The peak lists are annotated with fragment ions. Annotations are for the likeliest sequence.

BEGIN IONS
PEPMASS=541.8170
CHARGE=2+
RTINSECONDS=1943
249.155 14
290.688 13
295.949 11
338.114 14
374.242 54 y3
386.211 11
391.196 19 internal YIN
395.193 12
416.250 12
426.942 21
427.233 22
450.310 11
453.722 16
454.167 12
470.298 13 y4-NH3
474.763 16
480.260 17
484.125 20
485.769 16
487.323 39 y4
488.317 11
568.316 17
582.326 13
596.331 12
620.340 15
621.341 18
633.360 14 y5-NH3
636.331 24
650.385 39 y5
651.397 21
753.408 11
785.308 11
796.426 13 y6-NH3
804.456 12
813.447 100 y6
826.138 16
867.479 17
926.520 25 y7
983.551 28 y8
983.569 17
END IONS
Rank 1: VGLYYINKI
Confidence in the match: almost certain, 99%
Modifications: none
Mass error: +2.1 ppm
Share of listed intensity explained: 43%
Bonds covered: 6 of 8
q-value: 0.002
Source protein: Dolichyl-diphosphooligosaccharide--protein glycosyltransferase subunit KCP2 (Krtcap2, Q5RL79)
Species: Mus musculus
Residues whose order the peaks leave open: N7-I9

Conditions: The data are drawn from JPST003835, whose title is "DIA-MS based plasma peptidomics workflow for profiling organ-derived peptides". The sample derives from Mus musculus. Sample details: material: plasma; extract: endogenous peptide extract. Undigested sample; no protease applied. Run on timsTOF HT.